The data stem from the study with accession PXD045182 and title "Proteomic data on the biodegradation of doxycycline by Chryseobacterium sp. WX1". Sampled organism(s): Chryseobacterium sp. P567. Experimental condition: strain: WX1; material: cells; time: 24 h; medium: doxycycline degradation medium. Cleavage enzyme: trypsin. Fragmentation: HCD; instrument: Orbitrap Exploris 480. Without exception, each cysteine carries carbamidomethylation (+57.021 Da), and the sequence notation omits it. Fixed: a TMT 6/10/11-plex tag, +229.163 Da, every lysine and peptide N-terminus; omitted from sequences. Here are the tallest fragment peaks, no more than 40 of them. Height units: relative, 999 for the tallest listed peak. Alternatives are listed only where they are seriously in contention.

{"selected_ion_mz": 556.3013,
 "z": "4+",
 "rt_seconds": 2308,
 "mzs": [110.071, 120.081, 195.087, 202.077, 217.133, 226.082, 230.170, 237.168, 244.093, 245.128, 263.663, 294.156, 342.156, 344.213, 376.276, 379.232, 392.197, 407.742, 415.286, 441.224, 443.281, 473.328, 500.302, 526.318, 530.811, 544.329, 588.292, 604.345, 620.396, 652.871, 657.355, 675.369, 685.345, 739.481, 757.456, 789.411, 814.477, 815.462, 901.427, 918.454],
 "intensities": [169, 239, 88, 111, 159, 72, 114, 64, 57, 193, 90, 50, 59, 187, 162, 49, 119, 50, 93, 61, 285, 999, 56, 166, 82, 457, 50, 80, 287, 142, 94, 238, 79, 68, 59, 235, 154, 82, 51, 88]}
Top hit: NVTMNEPFFVGHFPK
Reliability: 99%
Theoretical neutral mass: 2221.1760 Da
Precursor error: +0.1 ppm
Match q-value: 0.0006
Precursor neutral mass: 2221.176 Da
What each peak is:
imm. H 110.071
imm. F 120.081
internal GH 195.087
internal PF-CO 217.133
internal NE-H2O 226.082
cleaved tag 230.170
y2++ 237.168
internal NE 244.093
internal PF 245.128
internal VGH 294.156
internal GHF 342.156
b1+ 344.213
y1+ 376.276
y4++ 379.232
internal PFF 392.197
y5++ 407.742
a2+ 415.286
internal FVGH 441.224
b2+ 443.281
y2+ 473.328
b3-H2O+ 526.318
y7++ 530.811
b3+ 544.329
y8++ 604.345
y3+ 620.396
y9++ 652.871
b4-H2O+ 657.355
b4+ 675.369
internal PFFVGH 685.345
y4+ 757.456
b5+ 789.411
y5+ 814.477
b6-NH3+ 901.427
b6+ 918.454